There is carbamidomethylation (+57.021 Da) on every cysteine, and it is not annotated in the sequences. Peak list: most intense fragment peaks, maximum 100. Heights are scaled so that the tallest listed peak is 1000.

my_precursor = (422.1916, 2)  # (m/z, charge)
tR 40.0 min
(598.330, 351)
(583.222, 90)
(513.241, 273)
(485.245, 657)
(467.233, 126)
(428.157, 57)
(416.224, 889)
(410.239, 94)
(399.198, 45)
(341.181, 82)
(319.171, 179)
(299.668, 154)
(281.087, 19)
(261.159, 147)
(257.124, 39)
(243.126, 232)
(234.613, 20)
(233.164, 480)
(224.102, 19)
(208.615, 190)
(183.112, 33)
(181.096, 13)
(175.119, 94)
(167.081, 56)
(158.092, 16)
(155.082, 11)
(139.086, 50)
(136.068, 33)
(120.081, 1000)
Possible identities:
* FLS[Phospho]PGSR [90%]
* FIS[Phospho]PGSR [5%]
The sequence fits with Ile and with Leu.
Modifications: phosphorylation on S3
Calculated monoisotopic mass: 842.3688 Da
Explained intensity: 85%
Cleavages seen: 4 of 6
Residues the ladder does not order: F1-L2, G5-S6
Identified fragments for the first candidate: 175.119 is y(1) +R, 319.171 is y(3) +GS, 416.224 is y(4) +P, 208.615 is y(4)^2+, 583.222 is y(5) +S[Phospho], 261.159 is b(2) +FL, 428.157 is b(3) +S[Phospho], 158.092 is y(1)-NH3, 399.198 is y(4)-NH3, 485.245 is y(5)-H3PO4, 243.126 is y(5)-H3PO4^2+, 598.330 is y(6)-H3PO4, 299.668 is y(6)-H3PO4^2+, 233.164 is a(2), 155.082 is int PG, 281.087 is int LS[Phospho], 120.081 is immonium F

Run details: Organism of origin: Homo sapiens. The sample: material: cancer cell line. Digestion protease: trypsin. The instrument was Q Exactive Plus.